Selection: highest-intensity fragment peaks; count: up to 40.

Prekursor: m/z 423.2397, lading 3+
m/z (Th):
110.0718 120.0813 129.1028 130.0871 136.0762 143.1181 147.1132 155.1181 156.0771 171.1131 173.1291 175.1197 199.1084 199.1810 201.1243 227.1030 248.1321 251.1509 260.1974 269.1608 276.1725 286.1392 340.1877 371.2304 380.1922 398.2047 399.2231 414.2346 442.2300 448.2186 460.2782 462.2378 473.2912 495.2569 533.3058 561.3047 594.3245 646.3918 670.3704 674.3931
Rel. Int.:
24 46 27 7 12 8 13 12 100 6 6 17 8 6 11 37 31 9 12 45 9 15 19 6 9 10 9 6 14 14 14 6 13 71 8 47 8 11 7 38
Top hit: FKGDIIVPELH
Estimated confidence: near certain, 99%
Backbone bonds with an ion: 8 of 10; From protein: Pyruvate carboxylase (SMACR_05967, A0A8S8ZUM7); Protein positions: 487-497; Stretches of unproven order: F1-K2, G3-D4
Labelled peaks: 110.0718 -> imm. H | 120.0813 -> imm. F | 156.0771 -> y1 | 199.1084 -> PE-CO internal | 227.1030 -> PE internal | 248.1321 -> y4++ | 251.1509 -> y2-H2O | 269.1608 -> y2 | 276.1725 -> b2 | 286.1392 -> GDI internal | 340.1877 -> PEL internal | 380.1922 -> y3-H2O | 398.2047 -> y3 | 399.2231 -> GDII internal | 414.2346 -> KGDI internal | 448.2186 -> b4 | 495.2569 -> y4 | 533.3058 -> a5 | 561.3047 -> b5 | 594.3245 -> y5 | 646.3918 -> a6 | 674.3931 -> b6

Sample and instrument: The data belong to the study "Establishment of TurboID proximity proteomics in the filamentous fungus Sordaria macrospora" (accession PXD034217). The analysed material came from Sordaria macrospora. Cleavage enzyme: trypsin. Acquired on Q Exactive HF. Processing: isotope clusters collapsed and converted to charge 1; other peaks left as measured.